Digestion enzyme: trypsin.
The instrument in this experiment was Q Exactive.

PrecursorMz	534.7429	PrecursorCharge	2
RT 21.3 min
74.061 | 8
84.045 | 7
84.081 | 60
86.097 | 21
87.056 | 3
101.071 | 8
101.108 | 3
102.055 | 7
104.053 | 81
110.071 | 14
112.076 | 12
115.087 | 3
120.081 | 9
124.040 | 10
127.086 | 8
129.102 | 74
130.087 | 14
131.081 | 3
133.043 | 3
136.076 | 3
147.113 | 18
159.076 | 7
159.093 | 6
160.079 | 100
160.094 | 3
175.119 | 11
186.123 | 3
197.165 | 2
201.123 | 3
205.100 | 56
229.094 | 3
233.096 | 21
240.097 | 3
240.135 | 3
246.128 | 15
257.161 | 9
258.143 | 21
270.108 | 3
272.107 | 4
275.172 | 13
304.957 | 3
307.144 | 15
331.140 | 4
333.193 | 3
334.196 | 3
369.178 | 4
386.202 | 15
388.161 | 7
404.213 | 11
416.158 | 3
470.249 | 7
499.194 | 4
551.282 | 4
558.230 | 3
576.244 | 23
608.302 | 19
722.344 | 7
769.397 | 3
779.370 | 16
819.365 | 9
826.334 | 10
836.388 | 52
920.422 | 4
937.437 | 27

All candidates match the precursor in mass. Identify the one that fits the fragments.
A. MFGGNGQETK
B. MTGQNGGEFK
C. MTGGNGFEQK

The answer is MTGGNGFEQK, option C. Totals of matched b and y ions: 2 for A, 5 for B and 10 for C.

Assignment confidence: firm, 99%
What each peak is: 147.113 (y1), 275.172 (y2), 404.213 (y3), 551.282 (y4), 608.302 (y5), 722.344 (y6), 779.370 (y7), 836.388 (y8), 937.437 (y9), 233.096 (b2), 129.102 (y1-18), 130.087 (y1-17), 257.161 (y2-18), 258.143 (y2-17), 386.202 (y3-18), 819.365 (y8-17), 272.107 (b3-18), 205.100 (a2), 131.081 (int TG-28), 159.076 (int TG), 229.094 (int GGN), 74.061 (Imm-T), 84.045 (Imm-E-18), 84.081 (Imm-K-17), 87.056 (Imm-N), 101.071 (Imm-Q), 101.108 (Imm-K), 102.055 (Imm-E), 104.053 (Imm-M), 120.081 (Imm-F)